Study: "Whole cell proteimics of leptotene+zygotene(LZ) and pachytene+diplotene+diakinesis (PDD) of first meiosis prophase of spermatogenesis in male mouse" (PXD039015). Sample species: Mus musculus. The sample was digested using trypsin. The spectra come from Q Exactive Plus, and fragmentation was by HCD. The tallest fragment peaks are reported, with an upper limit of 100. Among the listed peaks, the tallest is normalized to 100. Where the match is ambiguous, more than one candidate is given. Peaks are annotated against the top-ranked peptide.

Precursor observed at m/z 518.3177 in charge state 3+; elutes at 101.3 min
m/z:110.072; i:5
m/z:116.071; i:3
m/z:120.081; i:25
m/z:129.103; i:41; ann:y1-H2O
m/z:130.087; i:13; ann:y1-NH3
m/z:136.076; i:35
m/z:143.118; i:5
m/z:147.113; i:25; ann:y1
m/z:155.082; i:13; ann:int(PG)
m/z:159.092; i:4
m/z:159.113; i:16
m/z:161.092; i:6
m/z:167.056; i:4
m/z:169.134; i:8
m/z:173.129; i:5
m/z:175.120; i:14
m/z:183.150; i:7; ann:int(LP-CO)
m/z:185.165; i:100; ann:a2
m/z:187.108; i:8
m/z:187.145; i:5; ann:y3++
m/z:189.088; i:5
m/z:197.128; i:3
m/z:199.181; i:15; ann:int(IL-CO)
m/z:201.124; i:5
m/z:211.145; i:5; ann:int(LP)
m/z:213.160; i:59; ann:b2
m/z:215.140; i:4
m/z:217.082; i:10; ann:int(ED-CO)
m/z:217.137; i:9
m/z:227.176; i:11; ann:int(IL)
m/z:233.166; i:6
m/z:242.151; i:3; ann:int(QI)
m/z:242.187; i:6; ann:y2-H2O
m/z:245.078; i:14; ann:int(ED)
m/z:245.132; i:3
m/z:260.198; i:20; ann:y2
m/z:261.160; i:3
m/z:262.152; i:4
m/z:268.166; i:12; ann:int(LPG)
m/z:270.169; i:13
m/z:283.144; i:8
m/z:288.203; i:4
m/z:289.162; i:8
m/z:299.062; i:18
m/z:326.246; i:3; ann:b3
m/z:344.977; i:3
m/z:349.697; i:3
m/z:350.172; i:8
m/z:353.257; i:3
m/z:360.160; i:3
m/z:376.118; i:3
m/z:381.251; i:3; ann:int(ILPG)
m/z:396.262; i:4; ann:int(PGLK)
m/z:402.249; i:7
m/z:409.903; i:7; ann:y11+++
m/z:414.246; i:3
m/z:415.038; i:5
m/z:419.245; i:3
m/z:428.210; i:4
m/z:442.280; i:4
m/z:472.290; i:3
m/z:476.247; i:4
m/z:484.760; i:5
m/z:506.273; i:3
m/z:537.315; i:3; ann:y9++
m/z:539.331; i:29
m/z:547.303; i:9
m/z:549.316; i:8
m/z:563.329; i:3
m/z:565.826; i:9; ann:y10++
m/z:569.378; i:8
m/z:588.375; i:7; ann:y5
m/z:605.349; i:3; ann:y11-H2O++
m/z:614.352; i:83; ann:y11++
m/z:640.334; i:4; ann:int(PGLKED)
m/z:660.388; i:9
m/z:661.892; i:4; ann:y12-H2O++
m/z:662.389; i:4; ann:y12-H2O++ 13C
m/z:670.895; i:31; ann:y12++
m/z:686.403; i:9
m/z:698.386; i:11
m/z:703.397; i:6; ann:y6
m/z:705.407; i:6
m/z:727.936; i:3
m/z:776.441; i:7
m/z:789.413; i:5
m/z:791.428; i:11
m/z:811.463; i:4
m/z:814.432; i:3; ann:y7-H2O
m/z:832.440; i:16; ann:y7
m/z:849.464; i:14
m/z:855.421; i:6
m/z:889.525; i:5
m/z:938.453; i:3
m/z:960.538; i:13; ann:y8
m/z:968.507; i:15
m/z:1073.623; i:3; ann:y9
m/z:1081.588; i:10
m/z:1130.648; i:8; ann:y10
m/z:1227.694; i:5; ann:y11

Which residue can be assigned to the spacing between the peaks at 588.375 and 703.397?
The separation is 115.022, consistent with aspartate (D) at residue mass 115.027.

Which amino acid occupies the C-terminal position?
It is lysine (K).

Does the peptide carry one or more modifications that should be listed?
None to report.

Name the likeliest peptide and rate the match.
VILPGLKEDSQILK
Probability correct: 0.99